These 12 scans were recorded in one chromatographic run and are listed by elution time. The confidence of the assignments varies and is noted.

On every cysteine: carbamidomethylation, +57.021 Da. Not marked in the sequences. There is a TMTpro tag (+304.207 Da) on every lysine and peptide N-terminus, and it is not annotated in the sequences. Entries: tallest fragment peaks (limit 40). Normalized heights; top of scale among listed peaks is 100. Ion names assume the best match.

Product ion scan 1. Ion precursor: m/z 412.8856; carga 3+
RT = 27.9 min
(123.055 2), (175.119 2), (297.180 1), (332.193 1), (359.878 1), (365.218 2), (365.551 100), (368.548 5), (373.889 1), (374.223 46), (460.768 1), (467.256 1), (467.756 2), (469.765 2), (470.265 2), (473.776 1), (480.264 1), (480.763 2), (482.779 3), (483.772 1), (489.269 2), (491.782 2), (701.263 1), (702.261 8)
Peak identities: y1 at 175.119, y4++ at 297.180, b6-H3PO4++ at 482.779
Rank 1: ATS[Phospho]YVRR (60%) or AT[Phospho]SYVRR (30%)
The site of the modification is ambiguous.

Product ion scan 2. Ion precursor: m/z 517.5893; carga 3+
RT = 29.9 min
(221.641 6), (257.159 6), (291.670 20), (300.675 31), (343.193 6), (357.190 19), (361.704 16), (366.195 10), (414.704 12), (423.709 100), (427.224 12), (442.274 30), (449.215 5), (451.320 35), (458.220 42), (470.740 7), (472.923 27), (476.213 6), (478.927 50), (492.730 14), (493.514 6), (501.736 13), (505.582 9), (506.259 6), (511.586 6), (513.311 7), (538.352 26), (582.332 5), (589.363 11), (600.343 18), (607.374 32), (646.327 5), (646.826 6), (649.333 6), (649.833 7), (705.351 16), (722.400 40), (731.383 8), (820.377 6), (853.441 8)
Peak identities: y1 at 451.320, y2 at 538.352, y3 at 705.351, y4 at 820.377, y5++ at 476.213, b1 at 442.274, b1++ at 221.641, b2 at 513.311, b2++ at 257.159, b3 at 600.343, b3++ at 300.675, b4 at 731.383, b4++ at 366.195, b5++ at 423.709, y3-H3PO4 at 607.374, y4-H3PO4 at 722.400, y4-H3PO4++ at 361.704, y5-H3PO4 at 853.441, y5-H3PO4++ at 427.224, y6-H3PO4++ at 470.740, y7-H3PO4++ at 506.259, b3-H2O at 582.332, b3-H2O++ at 291.670, b4-H2O++ at 357.190, b5-H2O++ at 414.704, b6-H3PO4++ at 458.220, b7-H3PO4++ at 501.736, parent-H2O+++ at 511.586
Rank 1: HASMDS[Phospho]SK (98%)

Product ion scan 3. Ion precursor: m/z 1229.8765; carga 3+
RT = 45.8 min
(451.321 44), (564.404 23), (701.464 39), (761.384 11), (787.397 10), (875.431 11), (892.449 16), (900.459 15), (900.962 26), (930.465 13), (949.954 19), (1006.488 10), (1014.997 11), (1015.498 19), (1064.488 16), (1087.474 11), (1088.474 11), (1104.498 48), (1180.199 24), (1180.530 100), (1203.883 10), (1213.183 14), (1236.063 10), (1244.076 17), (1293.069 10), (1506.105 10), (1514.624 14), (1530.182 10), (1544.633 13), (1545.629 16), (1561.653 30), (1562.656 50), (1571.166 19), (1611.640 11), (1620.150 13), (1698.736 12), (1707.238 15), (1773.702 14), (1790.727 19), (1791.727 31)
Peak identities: y1 at 451.321, y2 at 564.404, y3 at 701.464, b4 at 761.384, b5 at 875.431, b7 at 1104.498, b11 at 1561.653, b13 at 1790.727, y13-H3PO4++ at 900.459, y15-H3PO4++ at 1014.997, b7-NH3 at 1087.474, b11-NH3 at 1544.633, b13-NH3 at 1773.702, y13-H3PO4++ 13C at 900.962, y15-H3PO4++ 13C at 1015.498, b7-NH3 13C at 1088.474, b11-NH3 13C at 1545.629, b11 13C at 1562.656, b13 13C at 1791.727
Rank 1: NNNNNNDNNNDNDNICSNS[Phospho]NNNVHIK (45%) or NNNNNNDNNNDNDNICS[Phospho]NSNNNVHIK (45%)
The site of the modification is ambiguous.

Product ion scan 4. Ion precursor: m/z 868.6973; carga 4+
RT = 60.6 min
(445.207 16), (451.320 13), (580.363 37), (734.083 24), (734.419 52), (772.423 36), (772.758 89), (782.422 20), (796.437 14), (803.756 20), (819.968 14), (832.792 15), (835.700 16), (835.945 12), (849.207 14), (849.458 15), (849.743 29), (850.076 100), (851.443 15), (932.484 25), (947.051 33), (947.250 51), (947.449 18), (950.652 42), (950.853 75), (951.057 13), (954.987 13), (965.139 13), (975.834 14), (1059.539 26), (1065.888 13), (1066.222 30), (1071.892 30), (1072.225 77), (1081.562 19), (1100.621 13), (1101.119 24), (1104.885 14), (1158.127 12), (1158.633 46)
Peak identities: y1 at 451.320, y2 at 580.363, y4 at 782.422, b11++ at 1100.621, b11+++ at 734.083, b12++ at 1158.127, b12+++ at 772.423, y5-H3PO4 at 851.443, y7-H3PO4 at 1059.539, b11+++ 13C at 734.419, b12+++ 13C at 772.758, b11++ 13C at 1101.119
Rank 1: TQELKEEGKEDDAHS[Phospho]SDEK (85%) or none of these (15%)

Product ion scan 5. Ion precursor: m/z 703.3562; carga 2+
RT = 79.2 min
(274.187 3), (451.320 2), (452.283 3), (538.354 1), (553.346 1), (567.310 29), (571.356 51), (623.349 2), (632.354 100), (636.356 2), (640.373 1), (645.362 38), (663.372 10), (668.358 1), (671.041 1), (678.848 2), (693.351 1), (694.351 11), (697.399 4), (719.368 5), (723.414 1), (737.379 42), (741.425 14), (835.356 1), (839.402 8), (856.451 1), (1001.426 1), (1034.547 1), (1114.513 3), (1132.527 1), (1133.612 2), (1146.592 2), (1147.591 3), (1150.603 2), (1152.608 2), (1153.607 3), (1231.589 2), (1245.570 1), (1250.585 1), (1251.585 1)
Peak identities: y2 at 274.187, y5 at 571.356, y7 at 839.402, b1 at 452.283, b2 at 567.310, b3 at 668.358, b4 at 835.356, b7 at 1132.527, b8 at 1231.589, y5-H2O at 553.346, y7-H3PO4 at 741.425, y8-H3PO4 at 856.451, b4-H3PO4 at 737.379, b6-H2O at 1001.426, b7-H3PO4 at 1034.547, b7-H2O at 1114.513, b8-H3PO4 at 1133.612, parent-H2O++ at 694.351
Rank 1: FDTS[Phospho]PSIVR (99%)

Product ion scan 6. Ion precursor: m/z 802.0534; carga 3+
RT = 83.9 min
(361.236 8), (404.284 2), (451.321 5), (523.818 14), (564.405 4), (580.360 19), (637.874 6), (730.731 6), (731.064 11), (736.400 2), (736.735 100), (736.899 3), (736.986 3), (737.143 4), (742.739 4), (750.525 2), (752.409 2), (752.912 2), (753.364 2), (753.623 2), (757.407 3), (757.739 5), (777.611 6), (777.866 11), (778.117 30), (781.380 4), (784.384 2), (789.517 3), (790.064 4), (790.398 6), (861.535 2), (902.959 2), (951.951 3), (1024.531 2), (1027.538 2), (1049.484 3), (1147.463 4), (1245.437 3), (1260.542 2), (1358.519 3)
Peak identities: y1 at 451.321, y3++ at 361.236, y6++ at 523.818, y7++ at 580.360, y8++ at 637.874, y10++ at 752.409, b1 at 404.284, b7 at 1245.437, b8 at 1358.519, y13-H3PO4++ at 951.951, b7-H3PO4 at 1147.463, b8-H3PO4 at 1260.542, y10++ 13C at 752.912
Rank 1: VYS[Phospho]S[Phospho]NDDIPLDNRK (35%) or VY[Phospho]SS[Phospho]NDDIPLDNRK (35%) or VY[Phospho]S[Phospho]SNDDIPLDNRK (30%)
The site of the modification is ambiguous.

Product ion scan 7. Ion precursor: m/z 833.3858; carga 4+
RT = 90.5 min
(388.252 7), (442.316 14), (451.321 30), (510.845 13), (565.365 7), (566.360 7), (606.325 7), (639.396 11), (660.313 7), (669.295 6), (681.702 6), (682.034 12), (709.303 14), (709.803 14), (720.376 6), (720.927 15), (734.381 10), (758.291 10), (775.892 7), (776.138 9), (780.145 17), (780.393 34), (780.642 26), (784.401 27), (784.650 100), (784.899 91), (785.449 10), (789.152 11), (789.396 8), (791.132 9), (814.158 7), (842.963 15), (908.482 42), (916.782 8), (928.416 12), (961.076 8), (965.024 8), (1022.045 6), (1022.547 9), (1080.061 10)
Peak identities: y1 at 451.321, y2++ at 442.316, y3++ at 510.845, y5++ at 639.396, y6++ at 720.927, y7++ at 785.449, y8++ at 842.963, y9++ at 908.482, y10++ at 965.024, y11++ at 1022.045, y11+++ at 681.702, y4-NH3++ at 566.360, b3-H3PO4 at 669.295, y11+++ 13C at 682.034, y11++ 13C at 1022.547
Rank 1: T[Phospho]NS[Phospho]YNEDNLMDEYEQHKK (80%) or T[Phospho]NSY[Phospho]NEDNLMDEYEQHKK (15%)
The site of the modification is ambiguous.

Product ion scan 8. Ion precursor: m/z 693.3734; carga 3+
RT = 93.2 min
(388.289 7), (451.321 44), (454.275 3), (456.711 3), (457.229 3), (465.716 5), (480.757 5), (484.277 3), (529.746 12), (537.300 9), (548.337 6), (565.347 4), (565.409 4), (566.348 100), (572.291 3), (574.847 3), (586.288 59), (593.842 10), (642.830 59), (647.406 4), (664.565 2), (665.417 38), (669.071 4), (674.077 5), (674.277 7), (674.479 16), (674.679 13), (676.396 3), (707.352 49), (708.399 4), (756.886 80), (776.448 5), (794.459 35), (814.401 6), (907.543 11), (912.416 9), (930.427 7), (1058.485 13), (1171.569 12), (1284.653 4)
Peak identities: y1 at 451.321, y2 at 566.348, y3 at 665.417, y4 at 794.459, y5 at 907.543, y5++ at 454.275, y7++ at 574.847, b6 at 930.427, b7 at 1058.485, b8 at 1171.569, b9 at 1284.653, y2-H2O at 548.337, y3-H2O at 647.406, y4-H2O at 776.448, b6-H2O at 912.416, int(IEVD) at 457.229, int(QIIE) at 484.277
Rank 1: SASNS[Phospho]VQIIEVDK (55%) or SAS[Phospho]NSVQIIEVDK (30%) or S[Phospho]ASNSVQIIEVDK (10%)
The site of the modification is ambiguous.

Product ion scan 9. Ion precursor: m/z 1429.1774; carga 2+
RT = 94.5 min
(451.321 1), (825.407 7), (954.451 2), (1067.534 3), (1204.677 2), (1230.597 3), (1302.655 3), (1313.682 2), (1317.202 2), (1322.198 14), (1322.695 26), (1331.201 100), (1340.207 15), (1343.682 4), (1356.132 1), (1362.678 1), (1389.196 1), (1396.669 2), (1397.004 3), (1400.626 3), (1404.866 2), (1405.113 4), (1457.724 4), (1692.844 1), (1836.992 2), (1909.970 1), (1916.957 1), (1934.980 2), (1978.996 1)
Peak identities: y1 at 451.321, y8 at 1400.626, b5 at 825.407, b6 at 954.451, b7 at 1067.534, b8 at 1230.597, b9 at 1343.682, b10 at 1457.724, b14 at 1909.970, y8-H3PO4 at 1302.655, y11-H3PO4 at 1692.844, y13-H3PO4 at 1934.980, b15-H3PO4 at 1978.996
Rank 1: AYGNDELYLNPAQRS[Phospho]YS[Phospho]K (65%) or AYGNDELYLNPAQRS[Phospho]Y[Phospho]SK (25%) or AYGNDELYLNPAQRSY[Phospho]S[Phospho]K (5%)
The site of the modification is ambiguous.

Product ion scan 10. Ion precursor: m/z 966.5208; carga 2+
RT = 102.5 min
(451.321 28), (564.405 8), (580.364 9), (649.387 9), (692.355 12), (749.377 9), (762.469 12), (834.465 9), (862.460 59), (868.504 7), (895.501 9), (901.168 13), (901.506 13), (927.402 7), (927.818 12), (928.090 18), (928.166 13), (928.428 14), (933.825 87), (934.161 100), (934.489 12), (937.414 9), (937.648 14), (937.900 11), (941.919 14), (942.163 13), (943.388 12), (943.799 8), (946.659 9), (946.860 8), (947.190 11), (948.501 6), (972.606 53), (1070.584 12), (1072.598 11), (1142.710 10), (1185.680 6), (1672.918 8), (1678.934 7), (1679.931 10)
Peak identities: y1 at 451.321, y2 at 580.364, y6 at 1070.584, b4 at 692.355, b5 at 749.377, b6 at 862.460, b8 at 1072.598, b9 at 1185.680, y3-H3PO4 at 649.387, y4-H3PO4 at 762.469, y6-H3PO4 at 972.606, y8-H3PO4 at 1142.710, a6 at 834.465
Rank 1: SNGEGLPLLS[Phospho]EK (99%)

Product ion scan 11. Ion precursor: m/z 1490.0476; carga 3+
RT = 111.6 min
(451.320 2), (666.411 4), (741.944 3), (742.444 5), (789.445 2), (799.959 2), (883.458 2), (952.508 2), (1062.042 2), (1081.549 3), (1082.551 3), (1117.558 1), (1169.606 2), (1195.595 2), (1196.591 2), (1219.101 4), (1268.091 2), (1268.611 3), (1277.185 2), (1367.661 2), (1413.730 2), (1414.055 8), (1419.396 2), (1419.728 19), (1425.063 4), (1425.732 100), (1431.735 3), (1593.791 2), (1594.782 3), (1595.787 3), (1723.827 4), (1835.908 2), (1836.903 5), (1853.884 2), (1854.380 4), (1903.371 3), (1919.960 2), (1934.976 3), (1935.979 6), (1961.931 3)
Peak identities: y1 at 451.320, y3 at 666.411, b5 at 789.445, b6 at 952.508, b7 at 1081.549, b8 at 1195.595, b12 at 1593.791, b14 at 1835.908, b15 at 1934.976, y8-H3PO4++ at 741.944, y8-H3PO4++ 13C at 742.444, b7 13C at 1082.551, b8 13C at 1196.591, b12 13C at 1594.782, b12 13C2 at 1595.787, b15 13C at 1935.979
Rank 1: EQGGLYENGNNIEIVGEENIES[Phospho]DIS[Phospho]SKDTNK (45%) or EQGGLYENGNNIEIVGEENIES[Phospho]DISS[Phospho]KDTNK (40%) or none of these (15%)
The site of the modification is ambiguous.

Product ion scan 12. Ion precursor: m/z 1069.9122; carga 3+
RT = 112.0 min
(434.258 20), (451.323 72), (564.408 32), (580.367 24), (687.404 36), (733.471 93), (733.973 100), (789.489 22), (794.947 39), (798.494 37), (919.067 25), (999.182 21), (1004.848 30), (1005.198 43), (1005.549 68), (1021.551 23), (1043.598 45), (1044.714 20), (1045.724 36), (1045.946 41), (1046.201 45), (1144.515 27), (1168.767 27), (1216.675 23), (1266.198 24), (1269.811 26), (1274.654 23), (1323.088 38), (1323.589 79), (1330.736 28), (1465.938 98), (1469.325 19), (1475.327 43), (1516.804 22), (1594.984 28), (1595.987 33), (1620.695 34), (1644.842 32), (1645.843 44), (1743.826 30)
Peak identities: y1 at 451.323, y2 at 580.367, y5 at 1168.767, y6 at 1269.811, y8 at 1465.938, y8++ at 733.471, y9 at 1594.984, b1 at 434.258, b7 at 1144.515, y9-NH3++ at 789.489, b4-H3PO4 at 687.404, b9-H3PO4 at 1274.654, b12-H3PO4 at 1644.842, y8++ 13C at 733.973, y9 13C at 1595.987, b12-H3PO4 13C at 1645.843
Rank 1: EAS[Phospho]ITEEVEQIEPVTGKVEK (60%) or EASIT[Phospho]EEVEQIEPVTGKVEK (35%)
The site of the modification is ambiguous.

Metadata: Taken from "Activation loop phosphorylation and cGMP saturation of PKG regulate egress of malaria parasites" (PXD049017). The specimen is from Plasmodium falciparum 3D7. The sample: strain: 3D7; material: schizonts; treatment: compound 2 for 2 h then washout for 15 min; extract: phosphopeptides (SMOAC TiO2 and Fe-NTA), high pH reversed-phase fraction; tmt mix: PKG-GFP control, pkg T695A and pkg T695E lines (rapamycin treated), 3 biological x 2 technical replicates; fraction: 4. The digestion used trypsin. Spectra from Orbitrap Eclipse, fragmentation method CID.